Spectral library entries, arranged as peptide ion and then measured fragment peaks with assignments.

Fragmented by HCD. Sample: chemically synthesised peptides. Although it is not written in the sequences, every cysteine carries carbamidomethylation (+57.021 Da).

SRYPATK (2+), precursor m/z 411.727
mass=120.08, i=15
mass=129.10, i=552, annotation=y1-18
mass=130.09, i=336, annotation=y1-17
mass=136.08, i=15, annotation=immonium Y
mass=147.11, i=688, annotation=y1
mass=157.13, i=13
mass=175.12, i=11
mass=185.09, i=16
mass=185.13, i=20
mass=185.16, i=233
mass=186.12, i=12
mass=201.10, i=10
mass=212.14, i=28
mass=213.12, i=18
mass=213.16, i=89
mass=227.11, i=121, annotation=b2-17
mass=230.15, i=146, annotation=y2-18
mass=231.13, i=22, annotation=y2-17
mass=238.63, i=36
mass=244.14, i=89, annotation=b2
mass=244.16, i=10
mass=248.16, i=362, annotation=y2
mass=252.63, i=70, annotation=b4^2+
mass=274.15, i=41
mass=288.15, i=45, annotation=b5^2+
mass=297.65, i=12
mass=306.17, i=802
mass=315.67, i=94
mass=319.20, i=51, annotation=y3
mass=324.68, i=30
mass=329.67, i=31, annotation=b6-18^2+
mass=338.67, i=95, annotation=b6^2+
mass=359.70, i=24, annotation=y6-17^2+
mass=359.84, i=11
mass=362.71, i=16
mass=368.21, i=11, annotation=y6^2+
mass=379.21, i=19, annotation=a3
mass=379.70, i=13
mass=380.71, i=35
mass=382.20, i=11
mass=387.56, i=20
mass=389.71, i=90
mass=390.18, i=16, annotation=b3-17
mass=393.56, i=36
mass=393.72, i=139
mass=394.71, i=28
mass=396.72, i=31
mass=398.24, i=18, annotation=y4-18
mass=399.25, i=84
mass=400.23, i=11
mass=402.72, i=789, annotation=prec-18^2+
mass=403.72, i=56
mass=407.20, i=199, annotation=b3
mass=409.39, i=12
mass=414.08, i=12
mass=416.25, i=94, annotation=y4
mass=483.23, i=13
mass=504.26, i=22, annotation=b4
mass=514.27, i=55
mass=547.30, i=196, annotation=a5
mass=561.30, i=20, annotation=y5-18
mass=575.29, i=999, annotation=b5
mass=579.31, i=118, annotation=y5
mass=589.84, i=11
mass=592.32, i=11
mass=593.30, i=21
mass=604.32, i=32
mass=611.33, i=558
mass=630.34, i=18
mass=632.31, i=204
mass=648.35, i=222, annotation=a6
mass=658.33, i=276, annotation=b6-18
mass=663.90, i=10
mass=676.34, i=946, annotation=b6
mass=693.37, i=66
mass=694.35, i=197
mass=708.43, i=19
How sure: confident, 99%

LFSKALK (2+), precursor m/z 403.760
mass=120.08, i=297, annotation=immonium F
mass=129.10, i=97, annotation=y1-18
mass=130.09, i=65, annotation=y1-17
mass=147.11, i=118, annotation=y1
mass=198.12, i=10, annotation=internal SK-18
mass=216.13, i=53, annotation=internal SK
mass=233.16, i=789, annotation=a2
mass=242.19, i=11, annotation=y2-18
mass=260.20, i=54, annotation=y2
mass=261.16, i=171, annotation=b2
mass=264.68, i=16, annotation=y5-18^2+
mass=269.16, i=20, annotation=internal SKA-18
mass=273.68, i=19, annotation=y5^2+
mass=287.17, i=31, annotation=internal SKA
mass=313.22, i=17, annotation=y3-18
mass=331.23, i=120, annotation=y3
mass=338.21, i=14, annotation=y6-18^2+
mass=341.22, i=44
mass=347.22, i=226, annotation=y6^2+
mass=348.19, i=15, annotation=b3
mass=363.20, i=19, annotation=internal FSK
mass=365.22, i=11
mass=372.26, i=20
mass=386.24, i=26
mass=394.76, i=105, annotation=prec-18^2+
mass=400.26, i=101, annotation=internal SKAL
mass=416.23, i=20
mass=418.27, i=23
mass=434.24, i=48, annotation=internal FSKA
mass=459.33, i=51, annotation=y4
mass=476.29, i=17, annotation=b4
mass=519.33, i=16
mass=528.35, i=75, annotation=y5-18
mass=529.31, i=34, annotation=b5-18
mass=546.36, i=999, annotation=y5
mass=548.33, i=29
mass=565.33, i=11
mass=642.40, i=10, annotation=b6-18
mass=660.41, i=33, annotation=b6
mass=675.42, i=52, annotation=y6-18
mass=678.42, i=11
mass=693.43, i=530, annotation=y6
How sure: confident, 99%

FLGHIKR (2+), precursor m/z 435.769
mass=110.07, i=17, annotation=immonium H
mass=120.08, i=244, annotation=immonium F
mass=120.09, i=11
mass=129.10, i=40
mass=136.08, i=17
mass=147.11, i=16
mass=167.09, i=11, annotation=internal GH-28
mass=175.12, i=146, annotation=y1
mass=195.09, i=23, annotation=internal GH
mass=233.16, i=537, annotation=a2
mass=261.16, i=142, annotation=b2
mass=277.18, i=145, annotation=y4^2+
mass=288.17, i=20
mass=303.21, i=77, annotation=y2
mass=305.69, i=594, annotation=y5^2+
mass=308.17, i=28, annotation=internal LGH
mass=318.18, i=24, annotation=b3
mass=362.23, i=411, annotation=y6^2+
mass=416.30, i=136, annotation=y3
mass=418.25, i=129
mass=421.25, i=11
mass=426.77, i=58
mass=427.14, i=24
mass=427.26, i=80, annotation=prec-17^2+
mass=455.24, i=65, annotation=b4
mass=540.33, i=27, annotation=a5
mass=553.35, i=99, annotation=y4
mass=568.32, i=52, annotation=b5
mass=593.35, i=26, annotation=y5-17
mass=610.38, i=999, annotation=y5
mass=696.42, i=24, annotation=b6
mass=723.46, i=86, annotation=y6
How sure: confident, 99%

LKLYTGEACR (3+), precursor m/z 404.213
mass=129.10, i=197
mass=131.12, i=21
mass=136.08, i=186, annotation=immonium Y
mass=141.07, i=17, annotation=internal TG-18
mass=159.08, i=69, annotation=internal TG
mass=168.08, i=12, annotation=y2^2+
mass=175.12, i=87, annotation=y1
mass=187.07, i=88, annotation=internal GE
mass=197.16, i=13
mass=199.18, i=13
mass=203.60, i=130, annotation=y3^2+
mass=242.19, i=96, annotation=b2
mass=245.67, i=48
mass=249.16, i=76, annotation=internal LY-28
mass=259.11, i=44, annotation=y4-18^2+
mass=265.12, i=19, annotation=internal YT
mass=268.12, i=18, annotation=y4^2+
mass=270.18, i=16
mass=273.69, i=115
mass=277.15, i=54, annotation=internal LY
mass=279.11, i=17
mass=287.19, i=73
mass=287.62, i=67, annotation=y5-18^2+
mass=287.69, i=31
mass=288.12, i=47, annotation=internal TGE
mass=291.70, i=14
mass=296.20, i=169
mass=296.63, i=77, annotation=y5^2+
mass=301.19, i=77, annotation=b5-18^2+
mass=310.19, i=64, annotation=b5^2+
mass=315.70, i=31
mass=316.20, i=24
mass=318.12, i=16, annotation=y2-17
mass=324.71, i=43
mass=325.21, i=14
mass=329.70, i=44, annotation=b6-18^2+
mass=335.15, i=264, annotation=y2
mass=337.26, i=15, annotation=b3-18
mass=338.15, i=47, annotation=y6-18^2+
mass=338.71, i=40, annotation=b6^2+
mass=343.11, i=37
mass=347.15, i=89, annotation=y6^2+
mass=355.27, i=28, annotation=b3
mass=371.23, i=22
mass=378.20, i=26, annotation=internal LYT
mass=380.22, i=25
mass=380.72, i=18
mass=383.53, i=19
mass=389.23, i=92
mass=392.21, i=72
mass=394.22, i=68, annotation=b7-18^2+
mass=398.21, i=222, annotation=prec-18^3+
mass=406.19, i=999, annotation=y3
mass=408.19, i=37
mass=411.30, i=19
mass=419.68, i=19, annotation=y7-18^2+
mass=428.68, i=23, annotation=y7^2+
mass=429.74, i=12, annotation=b8-18^2+
mass=433.24, i=78
mass=435.22, i=12, annotation=internal LYTG
mass=438.31, i=16
mass=456.32, i=29
mass=461.28, i=14
mass=476.22, i=85, annotation=y8-18^2+
mass=478.30, i=22
mass=485.23, i=27, annotation=y8^2+
mass=488.29, i=32
mass=490.34, i=20, annotation=a4
mass=495.33, i=13
mass=506.30, i=34, annotation=internal KLYT
mass=513.34, i=28
mass=516.28, i=22
mass=517.22, i=61, annotation=y4-18
mass=518.33, i=58, annotation=b4
mass=531.26, i=20
mass=534.29, i=37
mass=535.23, i=320, annotation=y4
mass=540.27, i=130, annotation=y9-18^2+
mass=545.31, i=15
mass=549.27, i=400, annotation=y9^2+
mass=563.32, i=31
mass=564.25, i=14
mass=565.30, i=25
mass=573.30, i=15
mass=574.24, i=104, annotation=y5-18
mass=575.36, i=24
mass=582.40, i=28
mass=591.31, i=22
mass=592.25, i=527, annotation=y5
mass=601.37, i=29, annotation=b5-18
mass=619.38, i=48, annotation=b5
mass=642.38, i=28
mass=658.39, i=25, annotation=b6-18
mass=675.28, i=19
mass=676.40, i=85, annotation=b6
mass=692.36, i=43
mass=693.29, i=99, annotation=y6
mass=704.40, i=12
mass=805.45, i=52, annotation=b7
mass=856.36, i=23, annotation=y7
How sure: confident, 99%